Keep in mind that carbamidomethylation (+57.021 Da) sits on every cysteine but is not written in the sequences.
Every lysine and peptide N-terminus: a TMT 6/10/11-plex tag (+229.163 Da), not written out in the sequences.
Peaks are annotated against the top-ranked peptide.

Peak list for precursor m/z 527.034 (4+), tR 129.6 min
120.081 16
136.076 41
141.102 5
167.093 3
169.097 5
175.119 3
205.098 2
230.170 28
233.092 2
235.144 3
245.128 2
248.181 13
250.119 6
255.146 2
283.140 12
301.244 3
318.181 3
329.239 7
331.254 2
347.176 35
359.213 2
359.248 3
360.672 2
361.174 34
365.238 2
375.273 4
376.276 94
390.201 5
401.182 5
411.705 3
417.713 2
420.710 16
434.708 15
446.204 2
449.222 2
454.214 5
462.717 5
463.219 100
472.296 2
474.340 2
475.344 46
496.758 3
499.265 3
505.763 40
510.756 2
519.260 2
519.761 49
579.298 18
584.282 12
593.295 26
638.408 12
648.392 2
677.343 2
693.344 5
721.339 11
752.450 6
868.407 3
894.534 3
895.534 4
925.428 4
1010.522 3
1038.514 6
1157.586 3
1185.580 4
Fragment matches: 376.276 y1 +K; 475.344 y2 +V; 638.408 y3 +Y; 752.450 y4 +N; 390.201 b1 +C; 584.282 b3 +HG; 721.339 b4 +H; 361.174 b4^2+; 868.407 b5 +F; 434.708 b5^2+; 925.428 b6 +G; 463.219 b6^2+; 1038.514 b7 +L; 519.761 b7^2+; 1185.580 b8 +F; 593.295 b8^2+; 677.343 b10^2+ +PA; 359.248 y1-NH3; 454.214 b6-H2O^2+; 510.756 b7-H2O^2+; 499.265 a2; 693.344 a4; 1010.522 a7; 1157.586 a8; 141.102 int(PA-CO); 169.097 int(PA); 205.098 int(FG); 245.128 int(FP); 283.140 int(PAN); 318.181 int(FGL); 446.204 int(PANY); 120.081 immonium F; 136.076 immonium Y; 230.170 whole tag
Best match: CHGHFGLFPANYVK
Assignment confidence: secure, 99%
Chemical formula: C93[13C]8H147N23[15N]2O22S
Calculated mass: 2104.1082 Da
Intensity explained: 74%
From protein: Hematopoietic lineage cell-specific protein (HCLS1, P14317)
Position in protein: 470-483
Species: Homo sapiens
Order taken from the database: H2-G3, P9-A10

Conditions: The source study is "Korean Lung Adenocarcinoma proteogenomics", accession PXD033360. Species of origin: Homo sapiens. Recorded for this sample: material: lung tissue; clinical group: never-smoker lung adenocarcinoma without EGFR or ALK alteration; extract: tryptic peptides, high-pH reversed-phase fraction, global proteome; fraction: 7. Proteins were proteolysed with trypsin. Instrument: Q Exactive; fragmentation: HCD.